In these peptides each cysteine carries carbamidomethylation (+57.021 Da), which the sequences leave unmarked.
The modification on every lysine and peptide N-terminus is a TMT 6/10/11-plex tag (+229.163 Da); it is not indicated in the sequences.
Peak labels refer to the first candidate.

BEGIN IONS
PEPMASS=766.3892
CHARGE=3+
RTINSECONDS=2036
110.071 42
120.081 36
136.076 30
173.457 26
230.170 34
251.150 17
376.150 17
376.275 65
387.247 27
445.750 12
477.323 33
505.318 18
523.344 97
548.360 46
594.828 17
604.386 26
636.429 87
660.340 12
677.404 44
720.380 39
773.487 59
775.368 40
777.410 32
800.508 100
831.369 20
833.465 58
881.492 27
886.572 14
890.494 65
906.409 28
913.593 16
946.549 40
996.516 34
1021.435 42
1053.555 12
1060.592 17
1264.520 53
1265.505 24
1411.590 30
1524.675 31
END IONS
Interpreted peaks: y1 +K at 376.28, y2 +F at 523.34, y3 +L at 636.43, y4 +H at 773.49, y4^2 at 387.25, y5 +L at 886.57, b4 at 660.34, b5 +D at 775.37, b6 +M at 906.41, b7 +D at 1021.44, b9 +QD at 1264.52, b10 +F at 1411.59, b11 +L at 1524.68, b12^2 +H at 831.37, int(LH) at 251.15, H immonium at 110.07, F immonium at 120.08, whole tag at 230.17
Rank 1: VSEDDMDQDFLHLFK, secure
Modified residues: only the fixed ones
Molecular formula: C97[13C]8H159N21[15N]2O32S
Calculated monoisotopic mass: 2296.1451 Da
Precursor error: +0.3 ppm
Share of listed intensity explained: 50%
Protein's organism: Homo sapiens
Measured neutral mass: 2296.146 Da
Stretches of unproven order: V1-D4, Q8-D9
Probably mixed in: QNASFLYETVLPVVEK [z=3] - y2 at 505.32, y3 at 604.39, b5 at 777.41, y5 at 800.51, b6 at 890.49, y6 at 913.59, b7 at 1053.56

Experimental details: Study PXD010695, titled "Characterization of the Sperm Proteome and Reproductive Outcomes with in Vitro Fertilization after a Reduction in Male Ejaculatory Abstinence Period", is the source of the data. This one is from Homo sapiens. Sample conditions: material: sperm from semen; clinical group: normal. Peptides were produced with trypsin as the protease. Fragmentation: HCD; instrument: Orbitrap Fusion.